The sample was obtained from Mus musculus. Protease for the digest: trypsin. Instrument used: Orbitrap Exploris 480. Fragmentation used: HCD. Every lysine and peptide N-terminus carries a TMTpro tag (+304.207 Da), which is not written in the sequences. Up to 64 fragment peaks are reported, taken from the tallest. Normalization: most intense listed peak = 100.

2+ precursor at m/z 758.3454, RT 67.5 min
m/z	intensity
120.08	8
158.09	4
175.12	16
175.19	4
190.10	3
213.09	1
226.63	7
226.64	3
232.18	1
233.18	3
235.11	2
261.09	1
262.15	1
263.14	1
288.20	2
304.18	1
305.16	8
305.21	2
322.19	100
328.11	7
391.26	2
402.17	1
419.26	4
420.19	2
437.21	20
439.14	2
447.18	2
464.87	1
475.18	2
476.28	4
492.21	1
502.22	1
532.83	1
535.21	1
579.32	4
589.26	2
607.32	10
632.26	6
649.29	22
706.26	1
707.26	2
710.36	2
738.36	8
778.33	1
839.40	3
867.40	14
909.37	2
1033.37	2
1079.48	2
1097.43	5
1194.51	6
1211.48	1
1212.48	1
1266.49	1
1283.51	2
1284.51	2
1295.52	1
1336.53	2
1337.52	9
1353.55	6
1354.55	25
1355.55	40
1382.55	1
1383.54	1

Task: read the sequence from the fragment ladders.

With a charge of 2+, the precursor at m/z 758.3454 amounts to 1514.676 Da as a neutral molecule.

With water plus a proton (19.018) as the starting point, the y ladder from the C-terminus reads:
y1 175.12: +156.10 = R
y2 322.19: +147.07 = F
y3 437.21: +115.02 = D
y5 649.29: +212.08 = a gap (could be D + P, in either order)
y6 778.33: +129.04 = E
y7 909.37: +131.04 = M
y9 1097.43: +188.06 = a gap (could be G + M, or S + T, in either order)
The whole peptide (MH+) lies 418.25 above the last y ion, matching N with the terminal +304.21

Reading from the N-terminal end, the b series starts at a proton (1.007):
b1 419.26: +418.25 = N with the terminal +304.21
b2 476.28: +57.02 = G
b3 607.32: +131.04 = M
b4 738.36: +131.04 = M
b5 867.40: +129.04 = E
b7 1079.48: +212.08 = a gap (could be D + P, in either order)
b8 1194.51: +115.03 = D
Last b ion to MH+ minus water: 303.16 = a gap (could be F + R, in either order)

So far the sequence reads NGMME[gap 212.08]DFR, with masses in place of the unread parts.

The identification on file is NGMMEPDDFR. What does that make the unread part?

PD weighs 212.080, for the gap of 212.08.
Whole peptide: calculated 1514.682 Da, measured 1514.676.

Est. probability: 99%
Peak identities: imm F 120.08 | y1-NH3+ 158.09 | y1+ 175.12 | internal-PD 213.09 | internal-ME 261.09 | y2-H2O+ 304.18 | y2-NH3+ 305.16 | tag ion 305.21 | y2+ 322.19 | internal-PDD 328.11 | a1+ 391.26 | b1+ 419.26 | y3-NH3+ 420.19 | y3+ 437.21 | internal-PDDF 475.18 | b2+ 476.28 | y4-NH3+ 535.21 | a3+ 579.32 | b3+ 607.32 | y5-NH3+ 632.26 | y5+ 649.29 | a4+ 710.36 | b4+ 738.36 | y6+ 778.33 | a5+ 839.40 | b5+ 867.40 | y7+ 909.37 | b7+ 1079.48 | y9+ 1097.43 | b8+ 1194.51